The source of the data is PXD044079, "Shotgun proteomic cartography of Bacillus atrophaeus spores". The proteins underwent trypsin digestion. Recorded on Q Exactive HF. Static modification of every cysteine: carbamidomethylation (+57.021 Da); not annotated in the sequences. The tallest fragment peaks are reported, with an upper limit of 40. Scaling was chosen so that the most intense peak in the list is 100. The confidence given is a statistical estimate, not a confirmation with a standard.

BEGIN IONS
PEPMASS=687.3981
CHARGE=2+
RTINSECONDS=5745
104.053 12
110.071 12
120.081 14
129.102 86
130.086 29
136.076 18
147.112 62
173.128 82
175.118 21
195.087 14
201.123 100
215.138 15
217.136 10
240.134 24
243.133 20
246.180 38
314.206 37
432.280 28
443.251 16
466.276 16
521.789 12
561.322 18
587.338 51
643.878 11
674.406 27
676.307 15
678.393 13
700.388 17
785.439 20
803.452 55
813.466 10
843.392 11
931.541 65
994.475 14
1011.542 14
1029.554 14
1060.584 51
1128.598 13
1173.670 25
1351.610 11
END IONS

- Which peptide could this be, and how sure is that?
  #1 SLLEKEIESVVK | very strong

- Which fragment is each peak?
  147.112 -> y1; 246.180 -> y2; 432.280 -> y4; 561.322 -> y5; 674.406 -> y6; 803.452 -> y7; 931.541 -> y8; 466.276 -> y8++; 1060.584 -> y9; 1173.670 -> y10; 587.338 -> y10++; 643.878 -> y11++; 201.123 -> b2; 314.206 -> b3; 443.251 -> b4; 700.388 -> b6; 813.466 -> b7; 129.102 -> y1-H2O; 130.086 -> y1-NH3; 785.439 -> y7-H2O; 521.789 -> y9-H2O++; 1011.542 -> b9-H2O; 173.128 -> a2; 678.393 -> precursor-H2O++; 215.138 -> internal LE-CO; 243.133 -> internal LE

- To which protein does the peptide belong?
  Amidohydrolase (BATR1942_02665, A0ABN3Z694), residues 273 to 284.

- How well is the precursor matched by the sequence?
  Referenced to the computed m/z of 687.3979, the error is +0.2 ppm.